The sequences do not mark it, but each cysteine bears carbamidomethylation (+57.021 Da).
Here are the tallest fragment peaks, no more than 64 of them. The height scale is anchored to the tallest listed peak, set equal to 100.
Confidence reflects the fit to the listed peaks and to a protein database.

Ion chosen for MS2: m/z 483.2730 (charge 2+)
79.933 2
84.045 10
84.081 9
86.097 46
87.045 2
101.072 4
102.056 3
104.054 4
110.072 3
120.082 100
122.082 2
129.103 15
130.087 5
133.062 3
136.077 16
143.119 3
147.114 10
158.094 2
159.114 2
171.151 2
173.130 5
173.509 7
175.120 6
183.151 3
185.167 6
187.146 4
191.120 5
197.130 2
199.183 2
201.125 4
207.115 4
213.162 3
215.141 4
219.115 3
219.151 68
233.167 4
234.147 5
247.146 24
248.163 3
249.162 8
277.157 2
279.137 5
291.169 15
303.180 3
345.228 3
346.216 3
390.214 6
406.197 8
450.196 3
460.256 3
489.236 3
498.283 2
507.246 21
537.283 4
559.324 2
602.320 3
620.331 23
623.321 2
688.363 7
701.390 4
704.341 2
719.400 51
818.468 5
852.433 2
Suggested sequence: FVVLTDGSK - 99%
Modifications: none | Chemical formula: C44H72N10O14 | Mass error: +8.8 ppm | Matched intensity: 74% | Backbone bonds with an ion: 8 of 8 | Protein: Phosphatidylinositol transfer protein SFH5 (SFH5, P47008) | Location: 237-245 | Observed mass: 964.531 Da | Residues whose order the peaks leave open: none
Peak annotations:
m/z 120.082: imm. F
m/z 219.151: a2
m/z 719.400: y7
m/z 86.097: imm. L/I
m/z 247.146: b2
m/z 620.331: y6
m/z 507.246: y5
m/z 129.103: y1-H2O
m/z 291.169: y3
m/z 147.114: y1
m/z 84.081: imm. K-NH3
m/z 406.197: y4
m/z 185.167: int VL-CO
m/z 818.468: y8
m/z 130.087: y1-NH3
m/z 234.147: y2
m/z 701.390: y7-H2O
m/z 215.141: int LT
m/z 187.146: int LT-CO
m/z 213.162: int VL
m/z 489.236: y5-H2O
m/z 346.216: b3
m/z 602.320: y6-H2O
m/z 197.130: int LT-H2O

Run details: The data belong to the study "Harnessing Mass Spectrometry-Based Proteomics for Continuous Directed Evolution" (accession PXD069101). The origin of the sample is Saccharomyces cerevisiae. The sample: method: nano C18 LC, Orbitrap Fusion DDA, label-free. Peptides were generated by digestion with trypsin. Acquired with HCD fragmentation.